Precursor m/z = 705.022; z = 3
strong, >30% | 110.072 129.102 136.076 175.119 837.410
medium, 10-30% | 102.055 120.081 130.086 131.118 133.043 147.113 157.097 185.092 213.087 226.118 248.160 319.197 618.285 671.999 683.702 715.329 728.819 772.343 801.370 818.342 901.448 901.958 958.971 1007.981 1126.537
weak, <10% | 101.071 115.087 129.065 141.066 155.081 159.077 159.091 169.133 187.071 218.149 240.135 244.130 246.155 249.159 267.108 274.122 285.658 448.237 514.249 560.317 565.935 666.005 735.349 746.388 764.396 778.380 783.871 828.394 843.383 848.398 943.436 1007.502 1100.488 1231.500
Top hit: VPDKTVRWC[Carbamidomethyl]AVSEHEATK [confident]
Elemental formula: C91H145N27O29S; Bonds covered: 9 of 17; Protein match: Serotransferrin (TF, P02787); Protein positions: 20-37; Taxon: Homo sapiens; Observed mass: 2112.044 Da; Order not shown by the fragments: T5-V11, S12-H14
Interpreted peaks: 102.055 = Imm-E; 110.072 = Imm-H; 129.102 = y1-H2O; 130.086 = y1-NH3; 133.043 = Imm-C(cam); 147.113 = y1; 159.091 = Imm-W; 169.133 = a2; 248.160 = y2; 319.197 = y3; 448.237 = y4; 671.999 = y17^3; 778.380 = y13-NH3^2; 801.370 = y7; 828.394 = y14-H2O^2; 837.410 = y14^2; 901.448 = y15^2; 958.971 = y16^2; 1007.502 = y17^2

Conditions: Biological source: Homo sapiens. Conditions of this sample: material: PBMC supernatant (secretome). Spectra were acquired by HCD fragmentation.